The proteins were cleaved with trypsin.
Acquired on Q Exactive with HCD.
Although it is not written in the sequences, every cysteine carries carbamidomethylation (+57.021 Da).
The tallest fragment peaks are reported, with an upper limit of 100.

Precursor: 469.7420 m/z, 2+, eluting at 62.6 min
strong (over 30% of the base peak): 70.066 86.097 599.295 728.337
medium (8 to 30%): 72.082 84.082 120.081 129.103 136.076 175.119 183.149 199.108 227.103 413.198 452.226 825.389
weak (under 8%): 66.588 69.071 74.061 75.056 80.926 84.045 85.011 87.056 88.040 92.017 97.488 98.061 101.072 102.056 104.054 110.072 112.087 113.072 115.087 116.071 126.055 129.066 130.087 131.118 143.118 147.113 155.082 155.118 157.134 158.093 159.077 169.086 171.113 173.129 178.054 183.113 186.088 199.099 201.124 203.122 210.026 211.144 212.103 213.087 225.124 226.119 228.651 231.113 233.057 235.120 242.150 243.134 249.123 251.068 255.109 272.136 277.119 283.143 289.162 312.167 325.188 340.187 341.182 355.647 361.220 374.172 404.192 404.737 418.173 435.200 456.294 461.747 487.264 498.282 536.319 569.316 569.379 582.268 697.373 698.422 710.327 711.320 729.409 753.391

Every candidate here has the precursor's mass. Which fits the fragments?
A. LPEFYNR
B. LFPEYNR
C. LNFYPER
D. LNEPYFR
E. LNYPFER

Candidate A: LPEFYNR.

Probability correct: 99%
Fragment matches: 70.07: imm. P, 84.05: imm. E-H2O, 86.10: imm. L/I, 87.06: imm. N, 102.06: imm. E, 112.09: imm. R-NH3, 120.08: imm. F, 136.08: imm. Y, 158.09: y1-NH3, 175.12: y1, 183.15: a2, 199.11: int(PE-CO), 211.14: b2, 227.10: int(PE), 249.12: int(EF-CO), 272.14: y2-NH3, 277.12: int(EF), 289.16: y2, 340.19: b3, 374.17: int(PEF), 404.19: y6-H2O++, 413.20: y6++, 435.20: y3-NH3, 452.23: y3, 582.27: y4-NH3, 599.30: y4, 710.33: y5-H2O, 728.34: y5, 825.39: y6